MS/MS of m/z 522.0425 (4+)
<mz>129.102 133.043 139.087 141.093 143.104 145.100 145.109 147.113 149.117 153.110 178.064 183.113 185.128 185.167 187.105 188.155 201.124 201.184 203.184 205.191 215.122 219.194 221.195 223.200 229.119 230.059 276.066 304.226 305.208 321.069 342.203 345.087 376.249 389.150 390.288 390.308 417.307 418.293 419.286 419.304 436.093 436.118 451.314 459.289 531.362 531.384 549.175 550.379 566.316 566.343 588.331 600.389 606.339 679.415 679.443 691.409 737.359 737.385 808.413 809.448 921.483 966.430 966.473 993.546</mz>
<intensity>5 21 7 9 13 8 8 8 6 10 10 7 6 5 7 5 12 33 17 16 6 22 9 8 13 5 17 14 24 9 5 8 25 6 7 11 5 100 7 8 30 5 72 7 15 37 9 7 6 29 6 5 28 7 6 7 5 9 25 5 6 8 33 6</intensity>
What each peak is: 451.314 (y1) | 566.343 (y2) | 679.443 (y3) | 418.293 (b1) | 531.384 (b2) | 691.409 (b3) | 966.473 (b5) | 390.308 (a1) | 342.203 (int(DIL)) | 389.150 (int(C[Carbamidomethyl]DI)) | 436.093 (int(C[Carbamidomethyl]C[Carbamidomethyl]D)) | 549.175 (int(IC[Carbamidomethyl]C[Carbamidomethyl]D)) | 133.043 (imm(C(cam)))
Match: [iTRAQ8plex]-LIC[Carbamidomethyl]C[Carbamidomethyl]DILDVLDK[iTRAQ8plex]
Confidence: 0.99
Precursor error: -3.0 ppm; Explained intensity: 41%; Bond coverage: 7 of 11; Taxon: Felis catus; Precursor neutral mass: 2084.141 Da

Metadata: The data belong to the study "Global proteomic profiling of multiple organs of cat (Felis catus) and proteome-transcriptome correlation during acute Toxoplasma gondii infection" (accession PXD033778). Species sampled: Felis catus. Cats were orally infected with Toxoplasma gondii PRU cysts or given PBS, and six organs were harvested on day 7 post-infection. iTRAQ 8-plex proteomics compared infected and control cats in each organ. Protease used: trypsin. Instrument of acquisition: TripleTOF 5600.